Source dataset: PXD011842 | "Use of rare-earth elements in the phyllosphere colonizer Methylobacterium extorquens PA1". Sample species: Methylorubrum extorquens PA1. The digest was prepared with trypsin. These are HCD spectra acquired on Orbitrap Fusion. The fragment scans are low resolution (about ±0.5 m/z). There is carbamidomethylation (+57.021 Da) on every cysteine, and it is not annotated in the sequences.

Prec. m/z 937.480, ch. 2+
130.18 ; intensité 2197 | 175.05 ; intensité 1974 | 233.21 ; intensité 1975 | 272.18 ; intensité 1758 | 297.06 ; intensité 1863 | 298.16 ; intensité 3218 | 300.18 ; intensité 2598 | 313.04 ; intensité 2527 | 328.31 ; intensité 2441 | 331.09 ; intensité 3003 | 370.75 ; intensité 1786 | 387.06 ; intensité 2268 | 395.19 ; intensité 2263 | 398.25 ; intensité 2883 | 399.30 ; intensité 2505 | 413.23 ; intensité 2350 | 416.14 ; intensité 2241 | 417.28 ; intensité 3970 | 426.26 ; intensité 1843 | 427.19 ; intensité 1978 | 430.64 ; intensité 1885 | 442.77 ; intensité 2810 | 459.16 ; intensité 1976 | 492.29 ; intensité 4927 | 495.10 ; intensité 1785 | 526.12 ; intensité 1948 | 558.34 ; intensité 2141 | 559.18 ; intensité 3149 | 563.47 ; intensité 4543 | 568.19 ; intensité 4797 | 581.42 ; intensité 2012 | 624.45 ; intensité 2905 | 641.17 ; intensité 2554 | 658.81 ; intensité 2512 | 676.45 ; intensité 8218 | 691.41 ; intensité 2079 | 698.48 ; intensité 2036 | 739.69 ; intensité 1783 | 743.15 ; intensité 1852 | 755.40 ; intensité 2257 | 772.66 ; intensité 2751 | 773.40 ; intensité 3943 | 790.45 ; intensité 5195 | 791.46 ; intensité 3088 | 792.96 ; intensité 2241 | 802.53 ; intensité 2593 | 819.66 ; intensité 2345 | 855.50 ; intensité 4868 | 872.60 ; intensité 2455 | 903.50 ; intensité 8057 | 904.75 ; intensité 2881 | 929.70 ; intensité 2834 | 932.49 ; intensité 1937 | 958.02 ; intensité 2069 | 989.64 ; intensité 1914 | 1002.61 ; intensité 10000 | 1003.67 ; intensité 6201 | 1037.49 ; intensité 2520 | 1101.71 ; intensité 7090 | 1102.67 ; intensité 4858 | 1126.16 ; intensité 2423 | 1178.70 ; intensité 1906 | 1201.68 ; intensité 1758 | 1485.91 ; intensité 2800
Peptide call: ESNLDDVVVINLASTER
Match confidence: 0.99
Lower-ranked matches: none
Mods: none; Monoisotopic mass: 1872.9429 Da; Protein match: Inositol-3-phosphate synthase (BK022_13930, A0A1S1P4I2); Residues: 137-153; Taxon: Methylorubrum extorquens; Precursor neutral mass: 1872.945 Da
Ions assigned:
y9: 1002.61
y6: 676.45
y8: 903.50
y10: 1101.71
y9 13C: 1003.67
y7: 790.45
y4: 492.29
y10 13C: 1102.67
y5: 563.47
b7: 773.40
b5: 559.18
y7 13C: 791.46
b3: 331.09
y14++: 772.66
b7-H2O: 755.40
b4-NH3: 427.19
y1: 175.05
b4-H2O: 426.26